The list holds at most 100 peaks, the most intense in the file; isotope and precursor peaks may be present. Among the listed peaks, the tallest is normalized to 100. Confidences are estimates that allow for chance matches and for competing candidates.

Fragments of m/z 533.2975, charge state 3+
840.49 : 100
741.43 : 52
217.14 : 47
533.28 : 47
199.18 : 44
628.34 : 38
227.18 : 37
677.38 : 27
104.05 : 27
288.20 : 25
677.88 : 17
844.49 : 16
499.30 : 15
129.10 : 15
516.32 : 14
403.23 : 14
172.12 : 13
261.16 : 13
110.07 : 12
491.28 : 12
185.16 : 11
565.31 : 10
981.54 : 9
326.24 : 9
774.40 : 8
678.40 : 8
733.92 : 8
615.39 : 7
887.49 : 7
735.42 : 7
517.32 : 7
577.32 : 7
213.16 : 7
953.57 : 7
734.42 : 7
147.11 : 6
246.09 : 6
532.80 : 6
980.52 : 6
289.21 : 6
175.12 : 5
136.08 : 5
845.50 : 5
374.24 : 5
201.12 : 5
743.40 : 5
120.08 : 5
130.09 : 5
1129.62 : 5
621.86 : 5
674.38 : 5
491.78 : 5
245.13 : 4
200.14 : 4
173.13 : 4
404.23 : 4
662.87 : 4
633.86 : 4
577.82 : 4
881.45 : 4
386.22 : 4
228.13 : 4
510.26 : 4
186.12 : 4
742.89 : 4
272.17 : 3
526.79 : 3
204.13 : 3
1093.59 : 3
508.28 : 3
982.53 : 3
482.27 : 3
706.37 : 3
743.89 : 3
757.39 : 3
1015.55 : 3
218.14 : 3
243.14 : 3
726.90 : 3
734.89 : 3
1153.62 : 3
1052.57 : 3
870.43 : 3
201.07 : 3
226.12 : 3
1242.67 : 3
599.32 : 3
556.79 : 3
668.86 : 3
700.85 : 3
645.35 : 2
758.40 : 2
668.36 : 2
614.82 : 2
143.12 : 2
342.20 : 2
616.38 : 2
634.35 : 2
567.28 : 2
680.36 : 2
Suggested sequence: MISLTAHGISNVIGGK
Estimated probability: 0.99
Other contenders: none
Modifications: none; Elemental formula: C69H120N20O21S; Theoretical neutral mass: 1596.8658 Da; Intensity explained: 32%; Stretches of unproven order: G8-I9, S10-V12
Assignments: y1+ 147.11, y2+ 204.13, y3+ 261.16, y4+ 374.24, y7+ 674.38, y9+ 844.49, y10+ 981.54, y10++ 491.28, y11+ 1052.57, y11++ 526.79, y12+ 1153.62, y12++ 577.32, y13++ 633.86, y14++ 677.38, y15++ 733.92, b2+ 245.13, y1-H2O+ 129.10, y1-NH3+ 130.09, y2-H2O+ 186.12, y10-H2O++ 482.27, y14-H2O++ 668.36, y14-NH3++ 668.86, b6-H2O+ 599.32, a2+ 217.14, IGG internal 228.13, immonium M 104.05, immonium H 110.07, a2+ M+1 218.14, y10++ M+1 491.78, y12++ M+1 577.82, y13++ M+1 634.35, y14++ M+1 677.88, y15++ M+1 734.42, y9+ M+1 845.50, y10+ M+1 982.53
Likely co-fragmented peptide: IIVIEINPR [z=2] - y1+ 175.12, b2+ 227.18, y2+ 272.17, b3+ 326.24, y3+ 386.22, y4+ 499.30, y5+ 628.34, y6+ 741.43, y7+ 840.49, y8+ 953.57

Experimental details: Source organism: Akkermansia muciniphila ATCC BAA-835. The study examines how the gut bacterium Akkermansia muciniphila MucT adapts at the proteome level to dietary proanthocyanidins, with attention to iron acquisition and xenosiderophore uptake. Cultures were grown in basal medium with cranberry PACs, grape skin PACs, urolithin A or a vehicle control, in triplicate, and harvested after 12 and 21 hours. Conditions of this sample: strain: MucT (ATCC BAA-835); material: cells; medium: basal medium; treatment: vehicle control; time: 21 h. enzyme=trypsin. The fragmentation method was HCD, and the measurements were made on Orbitrap Exploris 480.